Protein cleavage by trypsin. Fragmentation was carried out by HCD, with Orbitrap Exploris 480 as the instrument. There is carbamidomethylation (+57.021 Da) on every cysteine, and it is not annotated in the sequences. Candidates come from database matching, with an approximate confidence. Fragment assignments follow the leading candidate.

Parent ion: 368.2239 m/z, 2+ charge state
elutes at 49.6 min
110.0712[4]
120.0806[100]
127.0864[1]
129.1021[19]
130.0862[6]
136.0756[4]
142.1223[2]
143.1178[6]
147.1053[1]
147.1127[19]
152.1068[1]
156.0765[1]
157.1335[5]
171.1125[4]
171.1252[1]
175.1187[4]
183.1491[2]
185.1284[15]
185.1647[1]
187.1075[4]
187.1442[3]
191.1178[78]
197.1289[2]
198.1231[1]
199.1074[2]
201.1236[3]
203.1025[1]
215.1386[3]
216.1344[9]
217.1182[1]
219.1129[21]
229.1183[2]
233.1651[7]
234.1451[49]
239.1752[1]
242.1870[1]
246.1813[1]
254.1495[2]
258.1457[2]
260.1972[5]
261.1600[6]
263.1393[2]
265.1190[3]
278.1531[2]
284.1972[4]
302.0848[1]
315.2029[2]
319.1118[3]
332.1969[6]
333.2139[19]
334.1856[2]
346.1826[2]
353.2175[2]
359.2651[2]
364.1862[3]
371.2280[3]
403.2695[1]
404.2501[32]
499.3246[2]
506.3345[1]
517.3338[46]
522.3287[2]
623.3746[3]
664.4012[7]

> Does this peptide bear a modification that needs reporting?
No, none to report.

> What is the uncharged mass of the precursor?
That works out to 734.433 Da: (m/z − 1.00728) × 2.

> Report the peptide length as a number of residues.
It has 7 residues.

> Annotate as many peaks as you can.
120.0806 Imm-F; 129.1021 y1-H2O; 130.0862 y1-NH3; 143.1178 internal AV-CO; 147.1127 y1; 157.1335 internal LA-CO; 171.1125 internal AV; 185.1284 internal LA; 187.1075 internal VS; 191.1178 a2; 216.1344 y2-H2O; 217.1182 y2-NH3; 219.1129 b2; 233.1651 internal FL-CO; 234.1451 y2; 258.1457 internal AVS; 261.1600 internal FL; 284.1972 internal LAV; 315.2029 y3-H2O; 332.1969 b3; 333.2139 y3; 371.2280 internal LAVS; 404.2501 y4; 499.3246 y5-H2O; 517.3338 y5; 664.4012 y6

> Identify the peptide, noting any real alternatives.
AFLAVSK
Estimated confidence: very high, 99%

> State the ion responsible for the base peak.
Peak m/z 120.0806 -> Imm-F: the immonium ion of phenylalanine.

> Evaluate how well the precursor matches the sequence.
Referenced to the computed m/z of 368.2236, the error is +0.8 ppm.